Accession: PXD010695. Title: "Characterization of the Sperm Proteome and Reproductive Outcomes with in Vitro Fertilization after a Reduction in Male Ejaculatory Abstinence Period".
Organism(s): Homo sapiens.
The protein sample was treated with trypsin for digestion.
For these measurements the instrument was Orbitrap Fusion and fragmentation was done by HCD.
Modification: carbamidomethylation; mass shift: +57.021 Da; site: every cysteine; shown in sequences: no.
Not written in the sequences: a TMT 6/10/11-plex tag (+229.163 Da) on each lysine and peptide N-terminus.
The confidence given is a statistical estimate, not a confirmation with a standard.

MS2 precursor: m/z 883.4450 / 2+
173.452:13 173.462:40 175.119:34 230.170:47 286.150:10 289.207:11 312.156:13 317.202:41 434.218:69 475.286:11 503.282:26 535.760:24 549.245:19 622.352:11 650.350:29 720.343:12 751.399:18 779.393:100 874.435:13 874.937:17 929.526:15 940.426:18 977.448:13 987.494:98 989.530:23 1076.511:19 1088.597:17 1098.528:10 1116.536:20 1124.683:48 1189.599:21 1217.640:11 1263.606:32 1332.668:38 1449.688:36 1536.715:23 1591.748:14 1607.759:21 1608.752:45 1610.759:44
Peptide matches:
1. SWFEPLVEDMQR [confident]
Modified residues: only the fixed ones
Chemical formula: C77[13C]4H121N18[15N]O23S
Calculated mass: 1764.8708 Da
Precursor mass error: +2.6 ppm
Species: Homo sapiens
Precursor neutral mass: 1764.875 Da
Order not shown by the fragments: P5-L6, M10-Q11
Explained peaks:
| m/z | ion |
|---|---|
| 175.119 | y1 +R |
| 434.218 | y3 +MQ |
| 549.245 | y4 +D |
| 987.494 | y8 |
| 1116.536 | y9 +E |
| 1263.606 | y10 +F |
| 1449.688 | y11 +W |
| 317.202 | b1 +S |
| 503.282 | b2 +W |
| 650.350 | b3 +F |
| 779.393 | b4 +E |
| 989.530 | b6 +PL |
| 1088.597 | b7 +V |
| 1217.640 | b8 +E |
| 1332.668 | b9 +D |
| 286.150 | y2-NH3 |
| 1098.528 | y9-H2O |
| 289.207 | a1 |
| 475.286 | a2 |
| 622.352 | a3 |
| 751.399 | a4 |
| 874.435 | parent-H2O^2+ |
| 874.937 | parent-NH3^2+ |
| 230.170 | intact tag |